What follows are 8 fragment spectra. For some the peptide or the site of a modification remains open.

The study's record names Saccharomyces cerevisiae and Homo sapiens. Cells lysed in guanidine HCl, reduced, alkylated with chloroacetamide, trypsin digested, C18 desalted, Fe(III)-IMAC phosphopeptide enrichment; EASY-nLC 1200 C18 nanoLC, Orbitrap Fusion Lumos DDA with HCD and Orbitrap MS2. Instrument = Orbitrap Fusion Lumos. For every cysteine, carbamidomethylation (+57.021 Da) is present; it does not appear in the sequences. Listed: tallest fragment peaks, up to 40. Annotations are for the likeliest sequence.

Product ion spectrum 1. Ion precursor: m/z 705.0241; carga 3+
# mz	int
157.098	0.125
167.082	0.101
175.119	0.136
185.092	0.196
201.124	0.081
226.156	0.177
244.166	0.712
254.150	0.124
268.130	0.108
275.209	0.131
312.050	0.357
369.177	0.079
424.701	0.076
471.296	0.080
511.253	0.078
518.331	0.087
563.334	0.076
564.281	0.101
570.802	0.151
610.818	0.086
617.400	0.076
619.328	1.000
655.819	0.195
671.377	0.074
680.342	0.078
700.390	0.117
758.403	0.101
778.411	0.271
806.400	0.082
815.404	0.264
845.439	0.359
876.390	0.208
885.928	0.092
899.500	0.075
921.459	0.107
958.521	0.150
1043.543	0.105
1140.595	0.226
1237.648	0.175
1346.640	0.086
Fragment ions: nothing assigned
Best candidate: no peptide assigned

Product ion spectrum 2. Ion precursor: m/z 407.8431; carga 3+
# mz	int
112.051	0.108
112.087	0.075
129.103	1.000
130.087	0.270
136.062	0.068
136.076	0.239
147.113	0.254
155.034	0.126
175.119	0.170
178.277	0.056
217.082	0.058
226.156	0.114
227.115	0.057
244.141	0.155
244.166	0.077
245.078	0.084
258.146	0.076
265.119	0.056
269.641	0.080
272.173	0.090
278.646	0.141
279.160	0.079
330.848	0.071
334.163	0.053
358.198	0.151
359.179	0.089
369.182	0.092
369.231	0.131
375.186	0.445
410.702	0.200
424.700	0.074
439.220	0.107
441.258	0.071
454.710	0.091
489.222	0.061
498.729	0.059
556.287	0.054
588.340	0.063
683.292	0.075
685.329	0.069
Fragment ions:
147.113: y1 +K
439.220: y3 +YE
683.292: y5 +DE
244.141: b2 +SR
129.103: y1-H2O
130.087: y1-NH3
258.146: y2-H2O
227.115: b2-NH3
441.258: b4-H3PO4
556.287: b5-H3PO4
278.646: b5-H3PO4++
685.329: b6-H3PO4
424.700: b7-H3PO4++
489.222: b8-H3PO4++
375.186: precursor-H3PO4+++
112.087: immonium R-NH3
136.076: immonium Y
Best candidate: SRS(ph)KDEYEK (95%)

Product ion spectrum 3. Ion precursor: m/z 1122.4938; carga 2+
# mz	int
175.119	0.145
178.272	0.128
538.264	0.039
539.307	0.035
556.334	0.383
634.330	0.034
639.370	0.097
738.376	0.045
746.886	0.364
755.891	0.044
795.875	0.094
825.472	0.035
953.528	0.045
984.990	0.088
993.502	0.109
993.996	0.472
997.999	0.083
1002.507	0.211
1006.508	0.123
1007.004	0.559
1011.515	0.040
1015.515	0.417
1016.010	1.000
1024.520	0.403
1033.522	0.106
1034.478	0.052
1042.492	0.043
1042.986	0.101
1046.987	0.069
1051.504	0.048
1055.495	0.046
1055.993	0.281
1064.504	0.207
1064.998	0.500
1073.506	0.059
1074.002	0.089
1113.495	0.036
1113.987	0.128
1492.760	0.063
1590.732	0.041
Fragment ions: nothing assigned
Best candidate: not identified

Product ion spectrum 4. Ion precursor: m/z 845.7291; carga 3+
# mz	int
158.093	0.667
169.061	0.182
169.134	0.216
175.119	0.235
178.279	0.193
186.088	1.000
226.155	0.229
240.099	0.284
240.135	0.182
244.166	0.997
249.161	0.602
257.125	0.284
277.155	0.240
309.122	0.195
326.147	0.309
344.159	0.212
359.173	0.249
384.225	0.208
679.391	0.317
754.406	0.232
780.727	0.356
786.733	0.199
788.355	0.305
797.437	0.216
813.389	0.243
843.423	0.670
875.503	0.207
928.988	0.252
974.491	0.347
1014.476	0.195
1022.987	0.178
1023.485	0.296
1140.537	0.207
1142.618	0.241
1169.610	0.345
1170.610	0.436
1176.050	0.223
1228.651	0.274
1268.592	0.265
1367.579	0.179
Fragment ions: nothing assigned
Best candidate: unassigned

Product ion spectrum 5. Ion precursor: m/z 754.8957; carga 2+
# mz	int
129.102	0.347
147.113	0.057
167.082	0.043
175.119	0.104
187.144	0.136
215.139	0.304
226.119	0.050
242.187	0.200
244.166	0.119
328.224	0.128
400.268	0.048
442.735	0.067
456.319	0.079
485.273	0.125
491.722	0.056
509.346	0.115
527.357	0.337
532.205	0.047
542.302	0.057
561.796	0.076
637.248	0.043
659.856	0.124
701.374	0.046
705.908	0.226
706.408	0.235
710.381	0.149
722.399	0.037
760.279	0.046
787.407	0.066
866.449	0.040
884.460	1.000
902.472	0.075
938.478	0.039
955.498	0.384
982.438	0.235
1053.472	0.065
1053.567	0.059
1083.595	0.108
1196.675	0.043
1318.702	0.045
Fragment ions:
175.119: y1 +R
982.438: y9
491.722: y9++
1053.472: y10 +A
215.139: b2 +TL
328.224: b3 +L
456.319: b4 +K
527.357: b5 +A
542.302: y5-H3PO4
787.407: y8-H3PO4
884.460: y9-H3PO4
442.735: y9-H3PO4++
955.498: y10-H3PO4
1083.595: y11-H3PO4
1196.675: y12-H3PO4
509.346: b5-H2O
187.144: a2
705.908: precursor-H3PO4++
226.119: internal-APG
242.187: internal-LK
706.408: precursor-H3PO4++ isotope
Best candidate: TLLKAPGSTS(ph)NLAR (40%); alternatively TLLKAPGS(ph)TSNLAR (40%); alternatively TLLKAPGST(ph)SNLAR (20%)

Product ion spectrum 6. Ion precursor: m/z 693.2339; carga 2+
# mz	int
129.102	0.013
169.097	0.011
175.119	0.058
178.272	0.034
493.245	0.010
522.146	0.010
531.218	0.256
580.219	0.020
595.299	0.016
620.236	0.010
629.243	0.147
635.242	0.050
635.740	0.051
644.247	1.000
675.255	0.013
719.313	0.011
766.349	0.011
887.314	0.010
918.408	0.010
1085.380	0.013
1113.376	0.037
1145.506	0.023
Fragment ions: nothing assigned
Best candidate: no peptide assigned

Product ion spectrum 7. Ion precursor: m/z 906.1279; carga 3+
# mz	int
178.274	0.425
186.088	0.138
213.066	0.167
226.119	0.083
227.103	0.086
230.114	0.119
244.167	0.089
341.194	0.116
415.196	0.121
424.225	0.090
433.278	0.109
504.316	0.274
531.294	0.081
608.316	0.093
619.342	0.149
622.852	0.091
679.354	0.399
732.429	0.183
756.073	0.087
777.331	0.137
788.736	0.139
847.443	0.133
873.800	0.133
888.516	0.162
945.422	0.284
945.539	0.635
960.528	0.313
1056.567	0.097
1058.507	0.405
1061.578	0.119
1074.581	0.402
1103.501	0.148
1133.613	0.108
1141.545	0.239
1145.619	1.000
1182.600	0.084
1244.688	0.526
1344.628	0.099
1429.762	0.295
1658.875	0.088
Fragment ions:
433.278: y4
504.316: y5 +A
619.342: y6 +D
732.429: y7 +L
888.516: y9 +GV
945.539: y10 +G
1074.581: y11 +E
1145.619: y12 +A
1244.688: y13 +V
622.852: y13++
1429.762: y15 +GQ
1658.875: y17 +TQ
341.194: b3 +SPR
777.331: b7
945.422: b9 +PA
1058.507: b10 +I
1344.628: b13 +TQG
1056.567: y11-H2O
608.316: b6-H3PO4
679.354: b7-H3PO4
847.443: b9-H3PO4
424.225: b9-H3PO4++
960.528: b10-H3PO4
1061.578: b11-H3PO4
1141.545: b11-H2O
531.294: b11-H3PO4++
186.088: internal-QG
230.114: internal-TQ
415.196: internal-TQGQ
Best candidate: SPRPTS(ph)APAITQGQVAEGGVLDASAKK (60%); alternatively SPRPT(ph)SAPAITQGQVAEGGVLDASAKK (35%)

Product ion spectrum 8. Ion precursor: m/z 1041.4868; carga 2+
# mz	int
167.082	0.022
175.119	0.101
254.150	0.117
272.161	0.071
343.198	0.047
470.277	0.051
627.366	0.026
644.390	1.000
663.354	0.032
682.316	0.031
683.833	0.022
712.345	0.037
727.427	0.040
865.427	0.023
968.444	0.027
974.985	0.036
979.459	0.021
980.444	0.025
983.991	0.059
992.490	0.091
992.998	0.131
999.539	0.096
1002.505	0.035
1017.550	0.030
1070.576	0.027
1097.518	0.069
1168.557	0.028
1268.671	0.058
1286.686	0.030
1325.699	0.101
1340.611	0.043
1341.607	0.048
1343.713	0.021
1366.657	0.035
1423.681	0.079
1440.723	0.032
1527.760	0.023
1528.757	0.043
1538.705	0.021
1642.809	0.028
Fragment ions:
175.119: y1 +R
644.390: y5
1097.518: y9
1168.557: y10 +A
1366.657: y12 +PT
683.833: y12++
1423.681: y13 +G
712.345: y13++
1538.705: y14 +D
272.161: b3 +ASI
343.198: b4 +A
627.366: y5-NH3
727.427: y6-H3PO4
999.539: y9-H3PO4
1070.576: y10-H3PO4
1268.671: y12-H3PO4
1325.699: y13-H3PO4
663.354: y13-H3PO4++
1440.723: y14-H3PO4
1527.760: y15-H3PO4
254.150: b3-H2O
968.444: b11-NH3
1340.611: b15-H3PO4
470.277: internal-PPFK
1341.607: b15-H3PO4 isotope
1528.757: y15-H3PO4 isotope
Best candidate: ASIANSDGPTAGSQT(ph)PPFKR (95%); alternatively ASIANSDGPTAGS(ph)QTPPFKR (5%)